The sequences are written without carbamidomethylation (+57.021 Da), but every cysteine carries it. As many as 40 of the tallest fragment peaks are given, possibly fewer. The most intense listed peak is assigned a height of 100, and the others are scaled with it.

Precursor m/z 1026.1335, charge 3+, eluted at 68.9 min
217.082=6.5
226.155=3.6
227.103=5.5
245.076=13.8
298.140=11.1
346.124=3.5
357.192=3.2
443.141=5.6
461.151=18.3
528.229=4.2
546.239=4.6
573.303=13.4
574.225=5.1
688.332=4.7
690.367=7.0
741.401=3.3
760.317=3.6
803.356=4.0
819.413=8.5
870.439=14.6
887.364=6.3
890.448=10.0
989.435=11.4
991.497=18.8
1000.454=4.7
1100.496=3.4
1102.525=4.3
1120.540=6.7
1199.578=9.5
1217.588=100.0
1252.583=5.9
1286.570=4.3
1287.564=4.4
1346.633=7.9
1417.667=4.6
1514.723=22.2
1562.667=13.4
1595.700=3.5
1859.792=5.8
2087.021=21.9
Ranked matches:
1. DETDIWDDPKFAEPAEPETAETEEIAK (99%)
Modified residues: none; Precursor error: +2.2 ppm; Explained intensity: 80%; Backbone bonds with an ion: 14 of 26; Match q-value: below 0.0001; Neutral mass: 3075.379 Da
Annotation: {"y(6)": 690.367, "y(7)": 819.413, "y(8)": 890.448, "y(9)": 991.497, "y(10)": 1120.540, "y(11)": 1217.588, "y(12)": 1346.633, "y(13)": 1417.667, "y(14)": 1514.723, "y(19)": 2087.021, "b(2)": 245.076, "b(3)": 346.124, "b(4)": 461.151, "b(6)": 760.317, "b(13)": 1562.667, "b(16)": 1859.792, "y(10)-H2O": 1102.525, "y(11)-H2O": 1199.578, "b(4)-H2O": 443.141, "a(2)": 217.082, "internal PK": 226.155, "internal EP": 227.103, "internal AEP": 298.140, "internal PETAE": 528.229, "internal PKFAE": 573.303}

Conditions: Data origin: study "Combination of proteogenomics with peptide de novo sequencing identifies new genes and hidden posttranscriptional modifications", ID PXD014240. Sampled organism(s): Sordaria macrospora. Conditions of this sample: strain: R19027 (wild type); genotype: wild type; genome: PRJNA391581; material: mycelium; time: 7 days; medium: BMM liquid medium; method: trypsin digestion, pH 8. Proteins were subjected to digestion with trypsin.